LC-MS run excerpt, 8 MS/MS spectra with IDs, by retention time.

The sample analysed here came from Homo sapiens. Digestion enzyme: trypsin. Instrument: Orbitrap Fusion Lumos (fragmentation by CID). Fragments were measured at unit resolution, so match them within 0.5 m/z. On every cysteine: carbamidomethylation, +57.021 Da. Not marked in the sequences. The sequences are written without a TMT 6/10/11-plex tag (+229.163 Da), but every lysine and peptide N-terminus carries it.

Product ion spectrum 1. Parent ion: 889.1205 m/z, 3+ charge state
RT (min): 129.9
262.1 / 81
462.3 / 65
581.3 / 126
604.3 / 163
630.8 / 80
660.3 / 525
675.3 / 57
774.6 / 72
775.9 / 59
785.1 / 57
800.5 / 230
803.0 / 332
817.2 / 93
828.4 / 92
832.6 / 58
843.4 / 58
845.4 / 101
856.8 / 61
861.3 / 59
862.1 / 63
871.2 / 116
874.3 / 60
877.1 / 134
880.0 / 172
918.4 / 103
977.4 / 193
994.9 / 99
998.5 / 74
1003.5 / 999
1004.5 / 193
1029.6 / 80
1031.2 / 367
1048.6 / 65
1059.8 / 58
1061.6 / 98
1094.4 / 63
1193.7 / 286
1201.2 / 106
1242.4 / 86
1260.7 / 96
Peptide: SFEEVINLVDQTSENAPTTVSR (prob. 0.90)
PTMs: only the fixed ones
Elemental formula: C111[13C]4H186N29[15N]O42
Theoretical neutral mass: 2664.3445 Da
Bond coverage: 8 of 21
Peak labels: 262.1 -> y2+, 462.3 -> y4+, 660.3 -> y6+, 845.4 -> y8+, 1061.6 -> y10+, 1048.6 -> b7+, 581.3 -> b8++, 1260.7 -> b9+, 803.0 -> b12++, 1003.5 -> b16++, 828.4 -> y8-NH3+, 800.5 -> y15-H2O++, 1193.7 -> b20-H2O++

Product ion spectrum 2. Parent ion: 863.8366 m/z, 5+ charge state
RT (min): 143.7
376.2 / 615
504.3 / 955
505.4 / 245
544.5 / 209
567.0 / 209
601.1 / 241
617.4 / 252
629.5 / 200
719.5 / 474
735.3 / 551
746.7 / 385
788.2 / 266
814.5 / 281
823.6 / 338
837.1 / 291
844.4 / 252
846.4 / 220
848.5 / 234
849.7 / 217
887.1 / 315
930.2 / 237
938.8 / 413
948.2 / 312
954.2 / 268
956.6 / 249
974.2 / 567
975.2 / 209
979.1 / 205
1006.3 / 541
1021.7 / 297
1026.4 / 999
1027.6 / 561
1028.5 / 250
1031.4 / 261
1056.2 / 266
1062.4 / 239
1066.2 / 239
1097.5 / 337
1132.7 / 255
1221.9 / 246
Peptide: EVNYMCPLNSDGYPDSLALANNSTLTIGTIDEIQK (prob. 0.90)
PTMs: only the fixed ones
Elemental formula: C181[13C]8H302N44[15N]2O64S2
Theoretical neutral mass: 4314.1442 Da
Bond coverage: 10 of 34
Peak labels: 376.2 -> y1+, 504.3 -> y2+, 617.4 -> y3+, 746.7 -> y4+, 1132.7 -> y8+, 567.0 -> y8++, 938.8 -> y15++, 1066.2 -> y18++, 735.3 -> b4+, 1026.4 -> b6+, 887.1 -> b13++, 844.4 -> y5-NH3+, 956.6 -> y6-H2O+, 1021.7 -> y17-H2O++, 848.5 -> b5-H2O+, 974.2 -> y16++ or y6+, 505.4 -> y2+ 13C, 1027.6 -> b6+ 13C

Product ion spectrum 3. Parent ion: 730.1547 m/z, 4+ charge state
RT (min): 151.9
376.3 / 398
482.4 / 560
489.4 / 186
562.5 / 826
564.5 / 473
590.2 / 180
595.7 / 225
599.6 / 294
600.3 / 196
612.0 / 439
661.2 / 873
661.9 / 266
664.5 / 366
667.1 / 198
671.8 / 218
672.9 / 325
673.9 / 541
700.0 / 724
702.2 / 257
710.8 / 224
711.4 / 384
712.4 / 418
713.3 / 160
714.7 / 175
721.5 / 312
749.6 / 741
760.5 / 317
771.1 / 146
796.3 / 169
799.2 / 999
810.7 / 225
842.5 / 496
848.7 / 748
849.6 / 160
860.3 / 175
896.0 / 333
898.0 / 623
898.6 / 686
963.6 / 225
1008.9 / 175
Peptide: GLLCGLGAGVAEAVVVVCPM(ox)ETIK (prob. 0.99)
PTMs: oxidation on M20
Elemental formula: C122[13C]8H223N29[15N]2O37S3
Theoretical neutral mass: 2916.5892 Da
Bond coverage: 12 of 23
Peak labels: 376.3 -> y1+, 489.4 -> y2+, 590.2 -> y3+, 963.6 -> y6+, 482.4 -> y6++, 562.5 -> y7++, 612.0 -> y8++, 760.5 -> y11++, 796.3 -> y12++, 860.3 -> y13++, 896.0 -> y14++, 664.5 -> b12++, 700.0 -> b13++, 749.6 -> b14++, 799.2 -> b15++, 848.7 -> b16++, 898.0 -> b17++

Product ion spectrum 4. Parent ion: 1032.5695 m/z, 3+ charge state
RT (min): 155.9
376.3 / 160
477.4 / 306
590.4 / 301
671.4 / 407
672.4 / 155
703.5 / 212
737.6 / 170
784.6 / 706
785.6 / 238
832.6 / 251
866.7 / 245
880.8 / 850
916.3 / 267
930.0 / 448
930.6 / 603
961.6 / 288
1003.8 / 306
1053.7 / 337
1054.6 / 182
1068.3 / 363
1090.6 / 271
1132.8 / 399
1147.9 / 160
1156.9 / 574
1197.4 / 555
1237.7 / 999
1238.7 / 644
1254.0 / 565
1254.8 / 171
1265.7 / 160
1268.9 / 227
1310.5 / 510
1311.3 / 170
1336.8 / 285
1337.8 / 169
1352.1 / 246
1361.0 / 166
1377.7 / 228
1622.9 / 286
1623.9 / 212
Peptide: LTVQLPATPDEIDHVFEEELLTK (prob. 0.99)
PTMs: only the fixed ones
Elemental formula: C135[13C]8H229N29[15N]2O44
Theoretical neutral mass: 3094.6844 Da
Bond coverage: 14 of 22
Peak labels: 376.3 -> y1+, 477.4 -> y2+, 590.4 -> y3+, 703.5 -> y4+, 832.6 -> y5+, 961.6 -> y6+, 1090.6 -> y7+, 1237.7 -> y8+, 1336.8 -> y9+, 737.6 -> y10++, 916.3 -> y13++, 1156.9 -> y18++, 671.4 -> b4+, 784.6 -> b5+, 1053.7 -> b8+, 1265.7 -> b10+, 1622.9 -> b13+, 880.8 -> b14++, 930.0 -> b15++, 1003.8 -> b16++, 1068.3 -> b17++, 1132.8 -> b18++, 1197.4 -> b19++, 1254.0 -> b20++, 1310.5 -> b21++, 1361.0 -> b22++, 1377.7 -> y22++ or b11-NH3+, 672.4 -> b4+ 13C, 785.6 -> b5+ 13C, 1054.6 -> b8+ 13C, 1238.7 -> y8+ 13C, 1337.8 -> y9+ 13C, 1623.9 -> b13+ 13C

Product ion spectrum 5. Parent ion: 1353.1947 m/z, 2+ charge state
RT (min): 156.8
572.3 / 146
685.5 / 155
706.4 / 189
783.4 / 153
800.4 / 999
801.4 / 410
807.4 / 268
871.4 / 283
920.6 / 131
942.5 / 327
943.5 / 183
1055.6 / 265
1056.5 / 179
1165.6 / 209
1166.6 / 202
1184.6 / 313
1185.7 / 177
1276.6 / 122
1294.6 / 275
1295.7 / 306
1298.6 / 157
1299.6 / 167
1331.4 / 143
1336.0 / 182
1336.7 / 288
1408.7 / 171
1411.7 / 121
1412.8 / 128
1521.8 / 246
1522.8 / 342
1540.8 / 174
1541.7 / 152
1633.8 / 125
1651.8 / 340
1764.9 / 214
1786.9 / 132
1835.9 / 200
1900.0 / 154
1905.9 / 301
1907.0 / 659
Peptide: NNNIDAAIENIENMLTSENK (prob. 0.99)
PTMs: only the fixed ones
Elemental formula: C107[13C]8H191N29[15N]2O41S
Theoretical neutral mass: 2704.3744 Da
Bond coverage: 13 of 19
Peak labels: 706.4 -> y4+, 807.4 -> y5+, 920.6 -> y6+, 1165.6 -> y8+, 1294.6 -> y9+, 1521.8 -> y11+, 1905.9 -> y15+, 572.3 -> b3+, 685.5 -> b4+, 800.4 -> b5+, 871.4 -> b6+, 942.5 -> b7+, 1055.6 -> b8+, 1184.6 -> b9+, 1298.6 -> b10+, 1411.7 -> b11+, 1540.8 -> b12+, 1276.6 -> y9-H2O+, 1633.8 -> y12-NH3+, 783.4 -> b5-NH3+, 1522.8 -> b12-H2O+, 801.4 -> b5+ 13C, 943.5 -> b7+ 13C, 1056.5 -> b8+ 13C, 1185.7 -> b9+ 13C, 1412.8 -> b11+ 13C, 1541.7 -> b12+ 13C

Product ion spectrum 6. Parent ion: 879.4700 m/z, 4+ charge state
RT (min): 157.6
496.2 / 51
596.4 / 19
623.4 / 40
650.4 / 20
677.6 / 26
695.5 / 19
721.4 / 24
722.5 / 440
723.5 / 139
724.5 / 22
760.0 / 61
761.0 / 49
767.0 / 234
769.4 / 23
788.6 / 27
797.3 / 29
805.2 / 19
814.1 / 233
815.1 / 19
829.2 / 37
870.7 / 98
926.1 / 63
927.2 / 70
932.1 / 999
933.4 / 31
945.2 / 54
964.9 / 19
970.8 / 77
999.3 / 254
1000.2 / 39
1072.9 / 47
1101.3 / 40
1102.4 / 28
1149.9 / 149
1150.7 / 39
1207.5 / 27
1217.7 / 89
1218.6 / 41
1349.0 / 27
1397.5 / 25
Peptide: FVFVPGPEDPGFGSILPRPPLAESITNEFR (prob. 0.90)
PTMs: only the fixed ones
Elemental formula: C162[13C]4H249N38[15N]O45
Theoretical neutral mass: 3513.8499 Da
Bond coverage: 12 of 29
Peak labels: 814.1 -> y14++, 870.7 -> y15++, 927.2 -> y16++, 970.8 -> y17++, 999.3 -> y18++, 1072.9 -> y19++, 1101.3 -> y20++, 1149.9 -> y21++, 767.0 -> y21+++, 1207.5 -> y22++, 1349.0 -> y25++, 1397.5 -> y26++, 932.1 -> y26+++, 623.4 -> b3+, 722.5 -> b4+, 1217.7 -> b9+, 945.2 -> b16++, 723.5 -> b4+ 13C, 1218.6 -> b9+ 13C

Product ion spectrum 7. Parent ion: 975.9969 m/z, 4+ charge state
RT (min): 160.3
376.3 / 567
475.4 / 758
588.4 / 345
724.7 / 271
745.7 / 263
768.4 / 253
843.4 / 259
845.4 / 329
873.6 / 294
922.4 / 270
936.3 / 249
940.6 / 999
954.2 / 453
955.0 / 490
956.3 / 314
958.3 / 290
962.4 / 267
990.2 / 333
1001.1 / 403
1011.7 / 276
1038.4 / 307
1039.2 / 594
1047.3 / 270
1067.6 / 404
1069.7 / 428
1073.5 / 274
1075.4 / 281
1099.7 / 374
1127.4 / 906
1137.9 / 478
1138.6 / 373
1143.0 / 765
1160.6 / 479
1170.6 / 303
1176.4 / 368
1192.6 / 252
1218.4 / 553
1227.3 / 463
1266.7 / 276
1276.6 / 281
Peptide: TQYMDGINIDIEQEVNCLSPEYDALTALVK (prob. 0.90)
PTMs: only the fixed ones
Elemental formula: C165[13C]8H276N38[15N]2O57S2
Theoretical neutral mass: 3899.9579 Da
Bond coverage: 10 of 29
Peak labels: 376.3 -> y1+, 475.4 -> y2+, 588.4 -> y3+, 873.6 -> y6+, 768.4 -> y12++, 962.4 -> y15++, 1011.7 -> y16++, 990.2 -> b15++, 1047.3 -> b16++, 1127.4 -> b17++, 1227.3 -> b19++, 1266.7 -> b20-H2O++, 1038.4 -> b7+ or b16-H2O++

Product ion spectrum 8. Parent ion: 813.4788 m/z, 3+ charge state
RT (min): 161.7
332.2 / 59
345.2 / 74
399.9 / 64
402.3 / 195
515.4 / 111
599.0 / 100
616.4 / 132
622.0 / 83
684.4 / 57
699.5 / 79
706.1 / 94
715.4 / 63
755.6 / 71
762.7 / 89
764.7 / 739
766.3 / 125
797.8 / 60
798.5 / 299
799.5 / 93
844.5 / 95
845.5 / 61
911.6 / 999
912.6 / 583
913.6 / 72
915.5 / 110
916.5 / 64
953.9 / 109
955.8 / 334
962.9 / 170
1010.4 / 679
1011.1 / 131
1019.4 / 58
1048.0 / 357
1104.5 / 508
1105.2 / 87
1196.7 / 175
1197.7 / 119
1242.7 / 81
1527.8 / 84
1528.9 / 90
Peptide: VLGEAVLPFSPALAEVTLGIGR (prob. 0.99)
PTMs: only the fixed ones
Elemental formula: C110[13C]4H189N26[15N]O31
Theoretical neutral mass: 2437.4147 Da
Bond coverage: 13 of 21
Peak labels: 345.2 -> y3+, 402.3 -> y4+, 515.4 -> y5+, 616.4 -> y6+, 715.4 -> y7+, 844.5 -> y8+, 915.5 -> y9+, 1196.7 -> y12+, 599.0 -> y12++, 1527.8 -> y15+, 764.7 -> y15++, 699.5 -> b5+, 798.5 -> b6+, 399.9 -> b6++, 911.6 -> b7+, 1242.7 -> b10+, 622.0 -> b10++, 706.1 -> b12++, 762.7 -> b13++, 797.8 -> b14++, 962.9 -> b17++, 1019.4 -> b18++, 1048.0 -> b19++, 1104.5 -> b20++, 755.6 -> y15-H2O++, 1010.4 -> b18-H2O++, 799.5 -> b6+ 13C, 845.5 -> y8+ 13C, 912.6 -> b7+ 13C, 916.5 -> y9+ 13C, 1197.7 -> y12+ 13C, 1528.9 -> y15+ 13C